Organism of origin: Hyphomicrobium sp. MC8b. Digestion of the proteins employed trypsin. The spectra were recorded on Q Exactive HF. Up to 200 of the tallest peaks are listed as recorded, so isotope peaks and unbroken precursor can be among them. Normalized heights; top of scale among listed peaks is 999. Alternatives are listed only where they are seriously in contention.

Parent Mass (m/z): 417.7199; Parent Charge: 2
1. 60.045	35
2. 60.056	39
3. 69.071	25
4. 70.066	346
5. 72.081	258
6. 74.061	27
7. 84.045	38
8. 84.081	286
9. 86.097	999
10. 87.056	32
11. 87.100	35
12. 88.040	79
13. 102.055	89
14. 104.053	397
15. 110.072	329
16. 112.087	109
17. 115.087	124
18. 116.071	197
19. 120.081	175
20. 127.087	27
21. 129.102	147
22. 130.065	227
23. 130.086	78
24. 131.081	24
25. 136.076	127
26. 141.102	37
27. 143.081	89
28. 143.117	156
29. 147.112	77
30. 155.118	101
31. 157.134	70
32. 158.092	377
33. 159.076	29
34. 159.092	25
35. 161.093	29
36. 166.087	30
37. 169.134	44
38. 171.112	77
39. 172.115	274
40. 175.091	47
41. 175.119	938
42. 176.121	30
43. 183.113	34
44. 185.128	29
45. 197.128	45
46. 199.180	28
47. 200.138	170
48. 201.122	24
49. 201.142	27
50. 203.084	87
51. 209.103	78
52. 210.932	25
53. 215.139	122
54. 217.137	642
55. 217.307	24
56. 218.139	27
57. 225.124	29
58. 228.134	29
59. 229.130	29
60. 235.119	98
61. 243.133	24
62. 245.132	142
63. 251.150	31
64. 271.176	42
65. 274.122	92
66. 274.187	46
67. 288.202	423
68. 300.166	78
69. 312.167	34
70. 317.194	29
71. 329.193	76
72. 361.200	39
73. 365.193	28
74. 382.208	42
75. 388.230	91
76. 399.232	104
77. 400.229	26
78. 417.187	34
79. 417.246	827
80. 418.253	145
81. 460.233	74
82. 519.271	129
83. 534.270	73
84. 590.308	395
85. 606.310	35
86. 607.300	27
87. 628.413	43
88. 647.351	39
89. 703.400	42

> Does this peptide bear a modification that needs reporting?
No, nothing to report.

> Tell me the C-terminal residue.
Arginine (R)

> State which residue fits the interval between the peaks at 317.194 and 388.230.
Delta = 71.036; match: alanine (A) (residue mass 71.037).

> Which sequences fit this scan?
MLAMAAAR
Match confidence: 99%

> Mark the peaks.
[(86.097, "immonium L/I"), (87.100, "immonium L/I 13C"), (104.053, "immonium M"), (112.087, "immonium R-NH3"), (115.087, "int. AA-CO"), (143.081, "int. AA"), (157.134, "int. LA-CO"), (158.092, "y1-NH3"), (175.091, "int. AM-CO"), (175.119, "y1"), (176.121, "y1 13C"), (185.128, "int. LA"), (203.084, "int. AM"), (217.137, "a2"), (218.139, "a2 13C"), (229.130, "y2-NH3"), (245.132, "b2"), (274.122, "int. AMA"), (300.166, "y3-NH3"), (317.194, "y3"), (388.230, "y4"), (519.271, "y5"), (590.308, "y6"), (703.400, "y7")]

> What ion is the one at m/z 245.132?
The ion b2 gives the peak at m/z 245.132; it corresponds to the first 2 residues (ML), charge 1+.

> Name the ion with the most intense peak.
The peak at m/z 86.097 is the ion immonium L/I, which here means the immonium ion of leucine or isoleucine.